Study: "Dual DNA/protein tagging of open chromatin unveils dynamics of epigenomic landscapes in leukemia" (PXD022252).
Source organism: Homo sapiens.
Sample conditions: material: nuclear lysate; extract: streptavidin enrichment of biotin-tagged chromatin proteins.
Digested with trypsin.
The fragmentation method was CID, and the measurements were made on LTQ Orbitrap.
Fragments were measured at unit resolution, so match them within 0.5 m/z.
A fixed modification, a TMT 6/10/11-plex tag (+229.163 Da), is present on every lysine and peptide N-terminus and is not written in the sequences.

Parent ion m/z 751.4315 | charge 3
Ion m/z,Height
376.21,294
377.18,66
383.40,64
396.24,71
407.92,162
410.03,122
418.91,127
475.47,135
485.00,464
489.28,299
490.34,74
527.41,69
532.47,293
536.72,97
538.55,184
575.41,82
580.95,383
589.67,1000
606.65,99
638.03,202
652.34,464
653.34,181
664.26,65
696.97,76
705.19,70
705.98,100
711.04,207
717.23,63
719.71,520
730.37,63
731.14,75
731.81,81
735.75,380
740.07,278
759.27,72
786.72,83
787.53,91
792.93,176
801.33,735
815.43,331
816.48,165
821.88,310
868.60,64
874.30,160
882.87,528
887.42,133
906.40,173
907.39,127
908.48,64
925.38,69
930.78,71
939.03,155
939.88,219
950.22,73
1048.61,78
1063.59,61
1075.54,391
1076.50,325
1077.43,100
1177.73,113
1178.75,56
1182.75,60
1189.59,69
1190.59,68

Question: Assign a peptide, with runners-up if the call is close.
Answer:
1) IALHTALNNPYYYLK | 99%

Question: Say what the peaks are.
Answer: 376.21 [y1 +K], 489.28 [y2 +L], 652.34 [y3 +Y], 815.43 [y4 +Y], 1075.54 [y6 +PY], 538.55 [y6^2], 1189.59 [y7 +N], 527.41 [b3 +IAL], 664.26 [b4 +H], 383.40 [b5^2 +T], 418.91 [b6^2 +A], 475.47 [b7^2 +L], 1063.59 [b8 +N], 532.47 [b8^2], 1177.73 [b9 +N], 589.67 [b9^2], 638.03 [b10^2 +P], 719.71 [b11^2 +Y], 801.33 [b12^2 +Y], 882.87 [b13^2 +Y], 939.03 [b14^2 +L], 396.24 [b2-H2O], 377.18 [y1 13C], 490.34 [y2 13C], 653.34 [y3 13C], 816.48 [y4 13C], 1076.50 [y6 13C], 1178.75 [b9 13C]

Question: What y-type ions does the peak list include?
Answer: y1, y2, y3, y4, y6 and y7.

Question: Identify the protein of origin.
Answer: Origin recognition complex subunit 3 (ORC3, Q9UBD5), residues 597 to 611.